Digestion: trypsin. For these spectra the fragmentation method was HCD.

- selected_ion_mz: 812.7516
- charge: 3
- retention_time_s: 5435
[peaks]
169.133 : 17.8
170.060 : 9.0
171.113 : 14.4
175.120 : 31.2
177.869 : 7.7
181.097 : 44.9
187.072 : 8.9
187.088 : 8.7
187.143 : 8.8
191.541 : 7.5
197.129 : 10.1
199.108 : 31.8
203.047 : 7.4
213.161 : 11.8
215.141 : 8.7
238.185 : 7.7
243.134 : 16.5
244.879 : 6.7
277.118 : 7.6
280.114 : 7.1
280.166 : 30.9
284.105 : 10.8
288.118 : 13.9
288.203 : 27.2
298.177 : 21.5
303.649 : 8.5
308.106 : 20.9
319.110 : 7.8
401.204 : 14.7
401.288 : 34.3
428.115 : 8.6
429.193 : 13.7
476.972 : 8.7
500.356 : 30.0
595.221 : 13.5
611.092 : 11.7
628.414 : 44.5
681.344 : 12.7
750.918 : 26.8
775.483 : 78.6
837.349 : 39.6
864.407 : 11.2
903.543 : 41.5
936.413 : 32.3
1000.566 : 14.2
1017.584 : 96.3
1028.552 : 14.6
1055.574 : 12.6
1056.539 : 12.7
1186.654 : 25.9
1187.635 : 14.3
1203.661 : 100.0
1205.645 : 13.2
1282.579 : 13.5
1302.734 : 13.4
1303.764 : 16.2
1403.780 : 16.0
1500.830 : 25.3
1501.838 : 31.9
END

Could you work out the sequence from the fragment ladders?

Since the precursor at m/z 812.7516 has charge 3+, its neutral mass is 2435.233 Da.

y ions read from the C-terminal end; the starting point is water plus a proton (19.018):
y1 175.120: +156.102 = R
y2 288.203: +113.083 = L/I
y3 401.288: +113.085 = L/I
y4 500.356: +99.068 = V
y5 628.414: +128.058 = Q
y6 775.483: +147.069 = F
y7 903.543: +128.060 = Q
y8 1017.584: +114.041 = N
y9 1203.661: +186.077 = W
y10 1302.734: +99.073 = V
y11 1403.780: +101.046 = T
y12 1500.830: +97.050 = P
From the last y ion to the whole peptide (MH+): 935.41 = a gap (residues unknown)

Reading the b ions from the N-terminus, with a proton (1.007) as the start:
b2 308.106: +307.099 = a gap, perhaps C(+57.02) + F
b? 595.221: +287.115 = a gap, perhaps T + W
b? 837.349: +242.128 = a gap, perhaps E + L/I, or K + N
b? 936.413: +99.064 = V

Result: (307.099 Da)(287.115 Da)(242.128 Da)VPTVWNQFQVLLR, incomplete where a mass is shown. L = Leu or Ile.

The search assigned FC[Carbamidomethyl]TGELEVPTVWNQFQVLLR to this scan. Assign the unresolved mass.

The gap of 307.099 is FC[Carbamidomethyl], calculated 307.099.
The gap of 287.115 is TGE, calculated 287.112.
The gap of 242.128 is LE, calculated 242.127.
Whole peptide: calculated 2435.231 Da, measured 2435.233.

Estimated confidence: firm, 99%
Fragment assignments: int(VP-CO) = 169.133 | int(PT-CO) = 171.113 | y1 = 175.120 | int(PT-H2O) = 181.097 | int(GE) = 187.072 | int(VP) = 197.129 | int(PT) = 199.108 | int(VL) = 213.161 | int(EL-CO) = 215.141 | int(EL) = 243.134 | a2 = 280.114 | int(VPT-H2O) = 280.166 | int(TGE) = 288.118 | y2 = 288.203 | int(VPT) = 298.177 | b2 = 308.106 | int(C[Carbamidomethyl]TG) = 319.110 | int(TGEL) = 401.204 | y3 = 401.288 | y4 = 500.356 | b5 = 595.221 | y5 = 628.414 | y12^2 = 750.918 | y6 = 775.483 | b7 = 837.349 | y7 = 903.543 | b8 = 936.413 | y8-NH3 = 1000.566 | y8 = 1017.584 | y9 = 1203.661 | y10 = 1302.734 | y11 = 1403.780 | y12 = 1500.830 | y12 13C = 1501.838